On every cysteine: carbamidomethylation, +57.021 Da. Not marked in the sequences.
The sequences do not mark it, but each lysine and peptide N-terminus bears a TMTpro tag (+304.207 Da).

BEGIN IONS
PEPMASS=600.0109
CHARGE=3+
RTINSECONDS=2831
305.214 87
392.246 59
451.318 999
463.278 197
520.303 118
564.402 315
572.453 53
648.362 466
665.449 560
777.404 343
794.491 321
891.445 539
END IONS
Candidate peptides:
1. SAGQENLETLK | 99%
Formula: C65[13C]14H134N16[15N]4O26
Bonds covered: 10 of 10
Source protein: Nestin (NES, P48681)
Species: Homo sapiens
Matched peaks: 305.214 [whole tag]; 392.246 [b1]; 451.318 [y1]; 463.278 [b2]; 520.303 [b3]; 564.402 [y2]; 648.362 [b4]; 665.449 [y3]; 777.404 [b5]; 794.491 [y4]; 891.445 [b6]

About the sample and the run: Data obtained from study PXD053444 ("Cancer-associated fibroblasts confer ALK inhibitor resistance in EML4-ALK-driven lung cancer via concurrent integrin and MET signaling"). Species sampled: Homo sapiens. Experimental condition: run type: fraction series; extract: whole proteome (no phospho-enrichment); tmt channels: vehicle (DMSO) or ALK inhibitor (AL1), monoculture or coculture with fibroblasts, 4 replicates each; fraction: 10. Cleavage enzyme: trypsin. MS/MS acquired on Q Exactive.